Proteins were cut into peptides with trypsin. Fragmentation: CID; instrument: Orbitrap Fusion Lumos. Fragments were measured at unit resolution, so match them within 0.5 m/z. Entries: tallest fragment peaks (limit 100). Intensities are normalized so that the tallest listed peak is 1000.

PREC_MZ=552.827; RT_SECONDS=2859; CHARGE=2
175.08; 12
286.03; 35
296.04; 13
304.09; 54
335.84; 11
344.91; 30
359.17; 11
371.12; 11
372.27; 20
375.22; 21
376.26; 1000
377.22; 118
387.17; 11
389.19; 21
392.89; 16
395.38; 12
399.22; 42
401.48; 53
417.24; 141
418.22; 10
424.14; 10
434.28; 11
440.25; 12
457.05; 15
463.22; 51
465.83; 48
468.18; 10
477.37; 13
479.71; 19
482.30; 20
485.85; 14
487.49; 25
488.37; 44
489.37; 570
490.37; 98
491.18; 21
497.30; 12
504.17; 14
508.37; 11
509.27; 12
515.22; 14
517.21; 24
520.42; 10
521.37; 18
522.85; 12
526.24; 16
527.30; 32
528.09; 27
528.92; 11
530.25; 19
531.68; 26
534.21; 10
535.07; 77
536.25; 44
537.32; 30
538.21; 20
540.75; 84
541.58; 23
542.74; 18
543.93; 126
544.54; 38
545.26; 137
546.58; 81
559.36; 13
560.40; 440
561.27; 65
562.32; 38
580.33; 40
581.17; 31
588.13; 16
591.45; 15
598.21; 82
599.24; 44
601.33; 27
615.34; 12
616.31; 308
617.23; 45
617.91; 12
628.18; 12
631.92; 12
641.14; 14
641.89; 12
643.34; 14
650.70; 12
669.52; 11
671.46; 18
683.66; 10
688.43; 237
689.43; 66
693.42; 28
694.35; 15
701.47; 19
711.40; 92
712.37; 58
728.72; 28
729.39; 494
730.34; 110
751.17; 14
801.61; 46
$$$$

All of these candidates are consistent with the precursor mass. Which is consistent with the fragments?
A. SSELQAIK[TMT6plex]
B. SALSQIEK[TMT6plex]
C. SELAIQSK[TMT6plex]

Best fit: A
b and y ions matched in the spectrum: 15 for A, 7 for B and 7 for C.

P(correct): 99%
Assignments: 376.26: y(1) | 489.37: y(2) | 729.39: b(7) | 560.40: y(3) | 616.31: b(6) | 688.43: y(4) | 417.24: b(4) | 545.26: b(5) | 543.93: p-H2O^2 | 377.22: y(1) 13C | 730.34: b(7) 13C | 490.37: y(2) 13C | 711.40: b(7)-H2O | 598.21: b(6)-H2O | 689.43: y(4) 13C | 561.27: y(3) 13C | 304.09: b(3) | 465.83: y(6)^2 | 801.61: y(5) | 617.23: b(6) 13C | 399.22: b(4)-H2O | 286.03: b(3)-H2O | 527.30: b(5)-H2O | 389.19: a(4) | 418.22: b(4) 13C